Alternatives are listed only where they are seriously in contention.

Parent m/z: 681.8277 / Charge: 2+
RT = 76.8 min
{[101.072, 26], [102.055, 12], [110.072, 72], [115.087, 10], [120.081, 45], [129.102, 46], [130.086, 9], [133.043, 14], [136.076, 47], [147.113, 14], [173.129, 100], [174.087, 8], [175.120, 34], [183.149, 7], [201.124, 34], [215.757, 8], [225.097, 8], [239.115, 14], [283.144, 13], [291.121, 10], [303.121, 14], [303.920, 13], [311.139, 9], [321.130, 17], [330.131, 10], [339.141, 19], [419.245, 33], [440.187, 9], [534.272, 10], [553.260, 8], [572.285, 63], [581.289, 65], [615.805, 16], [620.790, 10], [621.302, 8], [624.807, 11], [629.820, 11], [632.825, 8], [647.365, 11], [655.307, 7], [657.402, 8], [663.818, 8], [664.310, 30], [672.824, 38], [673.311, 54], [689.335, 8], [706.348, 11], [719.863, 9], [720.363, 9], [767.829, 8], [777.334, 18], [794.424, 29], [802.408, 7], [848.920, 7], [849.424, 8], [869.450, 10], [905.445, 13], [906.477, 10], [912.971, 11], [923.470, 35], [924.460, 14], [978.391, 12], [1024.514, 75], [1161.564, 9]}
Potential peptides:
1. NSHTEFLDIMR - 99%
PTMs: none | Elemental formula: C58H91N17O19S | Calculated monoisotopic mass: 1361.6398 Da | Intensity explained: 53% | Source protein: Deoxyribonuclease TATDN1 (Tatdn1, Q6P8M1) | Position in protein: 152-162 | Taxon: Mus musculus | Neutral mass: 1361.641 Da | Residues whose order the peaks leave open: I9-M10
Fragment ions: [(175.12, "y1+"), (419.25, "y3+"), (534.27, "y4+"), (647.37, "y5+"), (794.42, "y6+"), (923.47, "y7+"), (1024.51, "y8+"), (1161.56, "y9+"), (581.29, "y9++"), (624.81, "y10++"), (339.14, "b3+"), (440.19, "b4+"), (905.45, "y7-H2O+"), (572.29, "y9-H2O++"), (615.81, "y10-H2O++"), (321.13, "b3-H2O+"), (174.09, "a2+"), (672.82, "precursor-H2O++"), (673.31, "precursor-NH3++"), (225.10, "int SH"), (239.12, "int HT"), (102.06, "imm E"), (110.07, "imm H"), (120.08, "imm F")]

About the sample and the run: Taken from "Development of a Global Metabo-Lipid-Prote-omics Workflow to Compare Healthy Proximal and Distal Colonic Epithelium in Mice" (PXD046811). This one is from Mus musculus. Conditions of this sample: genotype: wild type; health: healthy. Cleaved with trypsin. Setup: Q Exactive HF-X, HCD.